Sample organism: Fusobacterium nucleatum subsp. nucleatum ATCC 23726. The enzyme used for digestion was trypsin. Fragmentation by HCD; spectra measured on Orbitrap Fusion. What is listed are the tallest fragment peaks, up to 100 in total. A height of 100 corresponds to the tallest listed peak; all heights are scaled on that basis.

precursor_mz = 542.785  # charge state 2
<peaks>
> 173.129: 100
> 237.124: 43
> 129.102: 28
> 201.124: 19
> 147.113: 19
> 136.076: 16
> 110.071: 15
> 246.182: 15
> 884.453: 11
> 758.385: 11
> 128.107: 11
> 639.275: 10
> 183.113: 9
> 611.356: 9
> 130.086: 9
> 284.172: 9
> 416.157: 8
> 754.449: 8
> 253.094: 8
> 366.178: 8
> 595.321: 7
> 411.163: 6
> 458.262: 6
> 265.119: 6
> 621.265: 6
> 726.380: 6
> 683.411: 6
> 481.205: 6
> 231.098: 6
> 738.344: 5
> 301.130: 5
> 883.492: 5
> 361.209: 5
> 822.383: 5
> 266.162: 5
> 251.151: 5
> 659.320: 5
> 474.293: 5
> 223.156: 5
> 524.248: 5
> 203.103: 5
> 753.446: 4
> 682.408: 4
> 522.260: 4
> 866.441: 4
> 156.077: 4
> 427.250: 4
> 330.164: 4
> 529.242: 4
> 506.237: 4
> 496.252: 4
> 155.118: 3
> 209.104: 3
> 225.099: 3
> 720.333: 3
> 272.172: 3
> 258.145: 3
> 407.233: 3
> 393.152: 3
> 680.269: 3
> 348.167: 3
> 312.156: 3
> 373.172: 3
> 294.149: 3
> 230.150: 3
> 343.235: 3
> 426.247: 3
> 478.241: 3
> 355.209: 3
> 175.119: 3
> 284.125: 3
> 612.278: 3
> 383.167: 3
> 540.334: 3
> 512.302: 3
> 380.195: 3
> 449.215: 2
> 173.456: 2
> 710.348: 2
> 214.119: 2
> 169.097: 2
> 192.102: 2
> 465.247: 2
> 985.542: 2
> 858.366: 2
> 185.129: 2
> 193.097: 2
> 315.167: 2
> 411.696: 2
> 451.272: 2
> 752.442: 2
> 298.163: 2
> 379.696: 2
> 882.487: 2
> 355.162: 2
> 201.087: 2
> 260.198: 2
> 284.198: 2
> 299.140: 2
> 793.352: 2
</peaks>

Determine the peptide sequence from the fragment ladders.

The precursor appears at m/z 542.785 with charge 2+; its neutral mass is 1083.555 Da.

y ladder, starting at 19.018 for water plus a proton, read from the C-terminus:
y1 147.113: +128.095 = K
y2 246.182: +99.069 = V
y3 361.209: +115.027 = D
y4 474.293: +113.084 = L/I
y5 611.356: +137.063 = H
y6 726.380: +115.024 = maybe D
y8 884.453: +158.073 = a gap that could be A + S, or G + T
Step from the final y ion to the whole peptide (MH+): 200.11 = a gap that could be L/I + S, or T + V

For the b series, read from the N-terminus and start from a proton (1.007):
b2 201.124: +200.117 = a gap that could be L/I + S, or T + V
b3 258.145: +57.021 = G

The complement of y 726.380 lies 101.04 from b 258.145: T

That gives <200.117>GT<115.024>HLDVK; these steps do not settle the rest. Mass does not tell L from I, so L stands for either.

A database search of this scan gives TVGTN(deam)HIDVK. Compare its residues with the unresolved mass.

Gap 200.117 -> TV (200.116)
Gap 115.024 -> N(deam) (115.027)
Total: 1083.556 Da calculated, 1083.555 Da from the precursor.

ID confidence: secure, 99%
Ion assignments:
147.113: y(1)
246.182: y(2)
361.209: y(3)
474.293: y(4)
611.356: y(5)
726.380: y(6)
884.453: y(8)
201.124: b(2)
258.145: b(3)
129.102: y(1)-H2O
130.086: y(1)-NH3
866.441: y(8)-H2O
183.113: b(2)-H2O
173.129: a(2)
230.150: a(3)
366.178: N(deam)HI internal
373.172: VGTN(deam) internal
411.163: GTN(deam)H internal
465.247: HIDV internal
481.205: N(deam)HID internal
110.071: H immonium